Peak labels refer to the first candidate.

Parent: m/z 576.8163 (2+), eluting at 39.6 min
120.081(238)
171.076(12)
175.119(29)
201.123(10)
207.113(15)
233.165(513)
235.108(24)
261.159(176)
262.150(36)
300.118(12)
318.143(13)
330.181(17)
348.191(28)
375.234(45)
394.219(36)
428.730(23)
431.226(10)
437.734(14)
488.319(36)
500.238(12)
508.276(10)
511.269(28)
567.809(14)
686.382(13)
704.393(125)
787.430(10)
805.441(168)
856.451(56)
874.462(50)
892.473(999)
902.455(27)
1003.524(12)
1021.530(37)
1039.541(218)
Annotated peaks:
* 120.081 = immonium F
* 175.119 = y1
* 201.123 = int SL
* 207.113 = int FS-CO
* 233.165 = a2
* 235.108 = int FS
* 261.159 = b2
* 262.150 = y2
* 330.181 = b3-H2O
* 348.191 = b3
* 375.234 = y3
* 394.219 = y7-H2O(2+)
* 431.226 = b4-H2O
* 437.734 = y8-H2O(2+)
* 488.319 = y4
* 511.269 = y9-H2O(2+)
* 567.809 = precursor-H2O(2+)
* 686.382 = y6-H2O
* 704.393 = y6
* 787.430 = y7-H2O
* 805.441 = y7
* 874.462 = y8-H2O
* 892.473 = y8
* 1021.530 = y9-H2O
* 1039.541 = y9
Call: IFSTESLLSR
Posterior probability: 99%
PTMs: none
Calculated monoisotopic mass: 1151.6186 Da
Mass error: -0.5 ppm
Explained intensity: 94%
Measured neutral mass: 1151.618 Da
Order not fixed by the main ion series: E5-S6

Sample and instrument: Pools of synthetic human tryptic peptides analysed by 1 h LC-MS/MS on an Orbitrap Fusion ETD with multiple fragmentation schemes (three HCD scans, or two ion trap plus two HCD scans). The sample: run type: standard. The fragmentation method was HCD. Source: synthetic peptides.